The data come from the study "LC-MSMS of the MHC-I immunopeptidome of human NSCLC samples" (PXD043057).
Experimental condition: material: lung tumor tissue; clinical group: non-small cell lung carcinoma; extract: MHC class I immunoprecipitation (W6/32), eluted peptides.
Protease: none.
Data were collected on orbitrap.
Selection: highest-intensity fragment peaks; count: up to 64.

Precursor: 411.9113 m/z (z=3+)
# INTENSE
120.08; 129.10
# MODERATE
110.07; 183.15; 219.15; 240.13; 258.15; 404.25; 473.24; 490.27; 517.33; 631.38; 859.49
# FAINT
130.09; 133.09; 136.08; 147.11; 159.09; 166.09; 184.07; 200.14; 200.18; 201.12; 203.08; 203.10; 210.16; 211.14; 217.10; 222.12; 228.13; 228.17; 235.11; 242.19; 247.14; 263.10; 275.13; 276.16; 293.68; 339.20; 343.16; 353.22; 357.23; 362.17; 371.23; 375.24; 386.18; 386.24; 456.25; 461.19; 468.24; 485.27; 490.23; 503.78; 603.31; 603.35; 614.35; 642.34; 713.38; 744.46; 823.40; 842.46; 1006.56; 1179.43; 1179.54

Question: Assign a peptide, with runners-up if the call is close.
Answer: KVFDINLKEK
Posterior probability: 0.99
Could also be: none

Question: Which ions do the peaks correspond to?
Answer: y1-H2O = 129.10 | immonium F = 120.08 | y3 = 404.25 | b4 = 490.27 | y5 = 631.38 | y4 = 517.33 | y7 = 859.49 | y2-H2O = 258.15 | b4-NH3 = 473.24 | int(VF-CO) = 219.15 | y2 = 276.16 | y1 = 147.11 | y5-NH3 = 614.35 | int(IN) = 228.13 | y8 = 1006.56 | int(DIN) = 343.16 | int(FD) = 263.10 | y1-NH3 = 130.09 | b2-NH3 = 211.14 | y6 = 744.46 | int(FD-CO) = 235.11 | int(IN-CO) = 200.14 | int(LK) = 242.19 | int(LKE) = 371.23 | b3 = 375.24 | int(DINL) = 456.25 | y8 2+ = 503.78 | y3-H2O = 386.24 | a2 = 200.18 | int(NLKE) = 485.27 | b5 = 603.35 | int(VF) = 247.14 | b3-H2O = 357.23 | int(LKE-H2O) = 353.22 | b2-H2O = 210.16 | b2 = 228.17 | y7-NH3 = 842.46 | int(VFD) = 362.17

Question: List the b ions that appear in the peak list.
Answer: b2, b3, b4 and b5.